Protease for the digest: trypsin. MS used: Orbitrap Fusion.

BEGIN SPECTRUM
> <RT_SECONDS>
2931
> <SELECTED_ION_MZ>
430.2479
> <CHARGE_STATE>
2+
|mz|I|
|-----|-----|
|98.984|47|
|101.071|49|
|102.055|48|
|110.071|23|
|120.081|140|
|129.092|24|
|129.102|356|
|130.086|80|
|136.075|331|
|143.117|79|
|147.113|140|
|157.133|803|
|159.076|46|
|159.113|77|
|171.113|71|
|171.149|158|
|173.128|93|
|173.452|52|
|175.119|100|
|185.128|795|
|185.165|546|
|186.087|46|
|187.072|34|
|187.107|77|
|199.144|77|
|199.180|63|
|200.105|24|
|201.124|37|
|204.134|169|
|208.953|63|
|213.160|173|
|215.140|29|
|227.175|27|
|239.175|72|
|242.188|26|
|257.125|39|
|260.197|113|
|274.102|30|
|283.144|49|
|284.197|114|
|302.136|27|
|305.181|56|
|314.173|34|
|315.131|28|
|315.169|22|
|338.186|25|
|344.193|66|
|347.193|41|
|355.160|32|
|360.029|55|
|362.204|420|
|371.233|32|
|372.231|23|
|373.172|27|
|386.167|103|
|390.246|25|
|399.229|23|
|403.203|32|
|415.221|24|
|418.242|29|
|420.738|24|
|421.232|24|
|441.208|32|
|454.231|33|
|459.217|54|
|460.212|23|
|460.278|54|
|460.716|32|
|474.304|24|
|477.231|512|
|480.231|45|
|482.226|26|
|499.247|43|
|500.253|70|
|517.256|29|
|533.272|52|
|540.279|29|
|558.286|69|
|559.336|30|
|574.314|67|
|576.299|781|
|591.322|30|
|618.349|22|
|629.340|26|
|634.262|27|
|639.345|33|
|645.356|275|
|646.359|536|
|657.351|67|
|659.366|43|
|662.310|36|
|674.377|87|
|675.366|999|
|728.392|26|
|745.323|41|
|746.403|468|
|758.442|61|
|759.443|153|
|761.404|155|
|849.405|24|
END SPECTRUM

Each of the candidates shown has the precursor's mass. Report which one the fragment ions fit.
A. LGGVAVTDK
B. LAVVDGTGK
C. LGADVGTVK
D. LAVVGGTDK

Option: B; peptide: LAVVDGTGK.

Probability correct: 0.99
Peak annotations:
147.113 → y1
204.134 → y2
305.181 → y3
362.204 → y4
477.231 → y5
576.299 → y6
675.366 → y7
338.186 → y7^2
746.403 → y8
185.128 → b2
284.197 → b3
129.102 → y1-H2O
130.086 → y1-NH3
187.107 → y2-NH3
344.193 → y4-H2O
459.217 → y5-H2O
558.286 → y6-H2O
657.351 → y7-H2O
728.392 → y8-H2O
157.133 → a2
143.117 → int AV-CO
159.076 → int GT
171.113 → int AV
171.149 → int VV-CO
199.144 → int VV
274.102 → int DGT
314.173 → int VVD
373.172 → int VDGT